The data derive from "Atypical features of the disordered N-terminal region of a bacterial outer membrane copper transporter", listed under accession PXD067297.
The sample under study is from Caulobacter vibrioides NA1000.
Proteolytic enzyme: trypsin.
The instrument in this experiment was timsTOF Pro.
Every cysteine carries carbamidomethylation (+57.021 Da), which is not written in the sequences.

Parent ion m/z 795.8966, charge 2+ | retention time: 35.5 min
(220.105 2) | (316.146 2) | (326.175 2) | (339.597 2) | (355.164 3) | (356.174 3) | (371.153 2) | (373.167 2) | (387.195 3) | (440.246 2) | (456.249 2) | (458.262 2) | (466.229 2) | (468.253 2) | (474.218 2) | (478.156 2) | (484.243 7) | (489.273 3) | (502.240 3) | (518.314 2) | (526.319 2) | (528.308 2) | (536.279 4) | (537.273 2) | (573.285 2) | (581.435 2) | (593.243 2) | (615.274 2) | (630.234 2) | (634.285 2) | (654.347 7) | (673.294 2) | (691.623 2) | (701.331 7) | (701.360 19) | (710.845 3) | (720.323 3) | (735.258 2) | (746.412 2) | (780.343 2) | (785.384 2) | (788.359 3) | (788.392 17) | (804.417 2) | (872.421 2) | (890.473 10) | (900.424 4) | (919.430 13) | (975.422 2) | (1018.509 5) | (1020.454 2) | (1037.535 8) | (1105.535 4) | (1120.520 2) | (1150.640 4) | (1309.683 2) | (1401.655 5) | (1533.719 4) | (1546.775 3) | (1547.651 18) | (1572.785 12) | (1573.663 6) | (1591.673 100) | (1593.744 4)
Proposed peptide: AVN[+0.9840]SLSVMSPDGGLSR (95%)
Chemical formula: C65H111N19O25S | Mass error: +4.2 ppm | Intensity explained: 24% | Backbone bonds with an ion: 8 of 15 | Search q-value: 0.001 | Source protein: RNA polymerase sigma factor RpoH (rpoH, B8H3C3) | Position in protein: 2-17 | Precursor neutral mass: 1589.779 Da
Peak identities:
355.164: b4-H2O
373.167: b4
468.253: b5-H2O
489.273: y5
573.285: b6
654.347: b7-H2O
701.360: y7
710.845: y14++
785.384: b8-H2O
788.392: y8
872.421: b9-H2O
919.430: y9
1018.509: y10
1105.535: y11